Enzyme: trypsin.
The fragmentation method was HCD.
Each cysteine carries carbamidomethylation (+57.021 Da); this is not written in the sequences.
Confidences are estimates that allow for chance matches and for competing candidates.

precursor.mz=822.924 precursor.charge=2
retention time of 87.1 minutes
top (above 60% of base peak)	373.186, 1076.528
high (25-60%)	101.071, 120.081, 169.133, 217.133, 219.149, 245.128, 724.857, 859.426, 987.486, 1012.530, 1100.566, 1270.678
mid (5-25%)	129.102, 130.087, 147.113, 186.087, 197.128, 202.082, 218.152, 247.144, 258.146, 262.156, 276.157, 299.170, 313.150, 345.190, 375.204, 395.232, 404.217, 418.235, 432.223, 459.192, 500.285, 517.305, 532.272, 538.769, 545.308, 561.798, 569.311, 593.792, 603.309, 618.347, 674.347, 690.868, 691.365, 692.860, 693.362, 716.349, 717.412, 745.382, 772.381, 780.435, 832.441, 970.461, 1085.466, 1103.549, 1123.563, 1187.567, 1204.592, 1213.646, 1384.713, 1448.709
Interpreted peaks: 101.071 Imm-Q, 120.081 Imm-F, 129.102 y1-H2O, 130.087 y1-NH3, 147.113 y1, 169.133 a2, 197.128 b2, 258.146 y2-H2O, 276.157 y2, 373.186 internal PFQ, 404.217 y3, 459.192 internal PM(+15.99)DV, 517.305 y4, 538.769 y9(2+), 569.311 b5, 593.792 y10-H2O(2+), 618.347 y5, 692.860 y12-CH4SO(2+), 693.362 y12-CH4SO(2+) 13C, 716.349 y12-NH3(2+), 717.412 y6, 724.857 y12(2+), 832.441 y7, 1012.530 y9-CH4SO, 1076.528 y9, 1187.567 y10-NH3, 1204.592 y10, 1384.713 y12-CH4SO, 1448.709 y12
Top candidate: PVPFQPM(+15.99)DVTLQEK - confident
Monoisotopic mass: 1643.8229 Da
Matched intensity: 53%
Cleavages seen: 10 of 13
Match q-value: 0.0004
Residues whose order the peaks leave open: P1-V2, P3-F4, P6-M7